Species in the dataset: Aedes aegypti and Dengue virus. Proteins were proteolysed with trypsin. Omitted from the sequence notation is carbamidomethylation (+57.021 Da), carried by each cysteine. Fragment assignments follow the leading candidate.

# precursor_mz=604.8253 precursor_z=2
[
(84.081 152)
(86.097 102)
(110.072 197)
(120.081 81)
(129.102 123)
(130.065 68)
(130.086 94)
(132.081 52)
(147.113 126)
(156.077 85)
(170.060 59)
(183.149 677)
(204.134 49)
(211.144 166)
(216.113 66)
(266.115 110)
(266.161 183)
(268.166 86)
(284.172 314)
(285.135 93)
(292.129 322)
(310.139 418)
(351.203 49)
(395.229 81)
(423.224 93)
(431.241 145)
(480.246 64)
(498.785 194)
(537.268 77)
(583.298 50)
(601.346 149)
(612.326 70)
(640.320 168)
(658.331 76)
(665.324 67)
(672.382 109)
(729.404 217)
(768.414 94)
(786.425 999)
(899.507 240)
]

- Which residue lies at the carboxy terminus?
  Lysine, written K.

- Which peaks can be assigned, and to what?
  786.43: y8, 183.15: internal PL-CO, 310.14: b3, 292.13: b3-H2O, 284.17: y2, 899.51: y9, 729.40: y7, 110.07: Imm-H, 498.79: y10++, 266.16: y2-H2O, 211.14: internal PL, 84.08: Imm-K-NH3, 601.35: y5, 431.24: y3, 147.11: y1, 129.10: y1-H2O, 672.38: y6, 86.10: Imm-L/I, 130.09: y1-NH3, 423.22: b4, 285.14: internal FH, 268.17: internal PLG, 120.08: Imm-F, 395.23: a4, 537.27: b6, 665.32: b8, 480.25: b5

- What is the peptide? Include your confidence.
  #1 (pyro)-QTPLGGAGLFHK [99%]

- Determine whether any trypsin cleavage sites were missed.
  No missed cleavages.

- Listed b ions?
  b3, b4, b5, b6 and b8.

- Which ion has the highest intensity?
  The ion y8 accounts for m/z 786.425: the last 8 residues (GGAGLFHK), charge 1+.